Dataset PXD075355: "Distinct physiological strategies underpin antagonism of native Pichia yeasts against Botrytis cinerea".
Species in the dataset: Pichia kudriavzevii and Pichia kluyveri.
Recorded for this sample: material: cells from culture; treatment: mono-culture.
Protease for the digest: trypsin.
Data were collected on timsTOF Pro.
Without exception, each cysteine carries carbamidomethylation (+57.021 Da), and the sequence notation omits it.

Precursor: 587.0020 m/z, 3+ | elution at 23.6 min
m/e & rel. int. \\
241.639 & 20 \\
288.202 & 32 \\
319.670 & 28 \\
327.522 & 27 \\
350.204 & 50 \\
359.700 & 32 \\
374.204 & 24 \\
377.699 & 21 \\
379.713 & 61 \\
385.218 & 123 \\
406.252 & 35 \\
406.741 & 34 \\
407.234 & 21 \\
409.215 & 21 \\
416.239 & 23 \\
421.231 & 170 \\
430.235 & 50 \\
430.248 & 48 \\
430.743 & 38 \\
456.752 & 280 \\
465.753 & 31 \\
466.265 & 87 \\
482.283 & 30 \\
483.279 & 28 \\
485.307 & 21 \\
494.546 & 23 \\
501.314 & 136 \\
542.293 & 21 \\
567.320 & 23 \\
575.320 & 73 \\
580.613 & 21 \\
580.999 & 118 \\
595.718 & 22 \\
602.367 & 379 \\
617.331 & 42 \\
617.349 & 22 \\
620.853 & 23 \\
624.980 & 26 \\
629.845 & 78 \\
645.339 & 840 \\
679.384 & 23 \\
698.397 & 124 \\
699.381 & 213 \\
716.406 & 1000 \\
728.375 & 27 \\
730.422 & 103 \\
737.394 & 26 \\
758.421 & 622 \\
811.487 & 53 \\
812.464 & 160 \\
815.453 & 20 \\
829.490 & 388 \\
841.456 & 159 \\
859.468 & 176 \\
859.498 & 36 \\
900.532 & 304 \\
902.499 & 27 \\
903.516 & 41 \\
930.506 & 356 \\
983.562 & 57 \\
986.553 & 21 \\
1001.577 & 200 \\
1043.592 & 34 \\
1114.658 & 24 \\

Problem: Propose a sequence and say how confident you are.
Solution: RDLPYLTALNTNVLR
Probability correct: 0.99
Alternatives: none found

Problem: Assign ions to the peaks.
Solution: b(4)(2+) = 241.639, y(2) = 288.202, b(6)(2+) = 379.713, b(3) = 385.218, y(7)-NH3(2+) = 406.741, b(7)-H2O(2+) = 421.231, b(7)(2+) = 430.235, b(8)-H2O(2+) = 456.752, b(8)(2+) = 465.753, y(4) = 501.314, parent-H2O(3+) = 580.999, y(5) = 602.367, b(11)(2+) = 629.845, b(5) = 645.339, y(12)-NH3(2+) = 679.384, y(6)-H2O = 698.397, y(6)-NH3 = 699.381, y(6) = 716.406, a(6) = 730.422, b(6) = 758.421, y(7)-H2O = 811.487, y(7)-NH3 = 812.464, y(7) = 829.490, b(7)-H2O = 841.456, b(7) = 859.468, y(8) = 900.532, b(8) = 930.506, y(9)-H2O = 983.562, y(9) = 1001.577, b(9) = 1043.592, y(10) = 1114.658

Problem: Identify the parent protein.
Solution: 1,3-beta-glucanosyltransferase (JL09_g2313, A0A099P2X9, Pichia kudriavzevii), residues 131 to 145 (not unique: other genes encoding it, 4).

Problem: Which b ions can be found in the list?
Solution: b3, b4, b5, b6, b7, b8, b9 and b11.

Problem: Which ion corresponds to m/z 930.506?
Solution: The peak at m/z 930.506 is assigned to b(8), which represents the first 8 residues (RDLPYLTA), charge 1+.